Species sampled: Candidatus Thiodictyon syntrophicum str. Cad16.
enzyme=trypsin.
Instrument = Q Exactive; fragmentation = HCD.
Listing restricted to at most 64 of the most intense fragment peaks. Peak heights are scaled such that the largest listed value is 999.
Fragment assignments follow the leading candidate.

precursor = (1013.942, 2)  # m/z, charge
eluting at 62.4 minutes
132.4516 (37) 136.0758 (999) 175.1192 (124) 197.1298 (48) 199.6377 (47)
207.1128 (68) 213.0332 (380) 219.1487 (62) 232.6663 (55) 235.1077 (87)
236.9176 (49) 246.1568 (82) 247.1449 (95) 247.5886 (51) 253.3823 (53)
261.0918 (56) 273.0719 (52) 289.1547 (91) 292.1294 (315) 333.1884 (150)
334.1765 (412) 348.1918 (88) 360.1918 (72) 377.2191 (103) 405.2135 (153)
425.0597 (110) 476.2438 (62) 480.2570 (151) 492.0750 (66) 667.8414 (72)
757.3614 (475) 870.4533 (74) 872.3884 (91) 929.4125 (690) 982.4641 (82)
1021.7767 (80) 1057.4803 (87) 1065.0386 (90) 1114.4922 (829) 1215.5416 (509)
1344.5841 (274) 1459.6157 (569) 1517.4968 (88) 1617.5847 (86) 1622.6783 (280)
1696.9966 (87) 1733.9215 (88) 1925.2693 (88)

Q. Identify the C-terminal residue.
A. R, that is, arginine.

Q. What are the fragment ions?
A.
- y1+ +R, 175.1192
- y2+ +A, 246.1568
- y3+ +S, 333.1884
- y4+ +F, 480.2570
- y6+ +NY, 757.3614
- y7+ +D, 872.3884
- y8+ +G, 929.4125
- y9+ +Q, 1057.4803
- y10+ +G, 1114.4922
- y11+ +T, 1215.5416
- y12+ +E, 1344.5841
- y13+ +D, 1459.6157
- y14+ +Y, 1622.6783
- b3+ +LGY, 334.1765
- b4+ +A, 405.2135
- a4+, 377.2191
- int YA-CO, 207.1128
- int YA, 235.1077
- int GYA, 292.1294
- immonium Y, 136.0758

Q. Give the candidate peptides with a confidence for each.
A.
1) LGYAYDETGQGDNYFSAR	confident, 99%

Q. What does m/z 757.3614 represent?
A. mz=757.3614; ion=y6+; description=the last 6 residues (NYFSAR), charge 1+

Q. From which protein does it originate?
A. Aromatic hydrocarbon degradation protein (THSYN_17325, A0A2K8UBX4), residues 344 to 361.

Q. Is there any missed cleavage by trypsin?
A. Missed cleavages: none.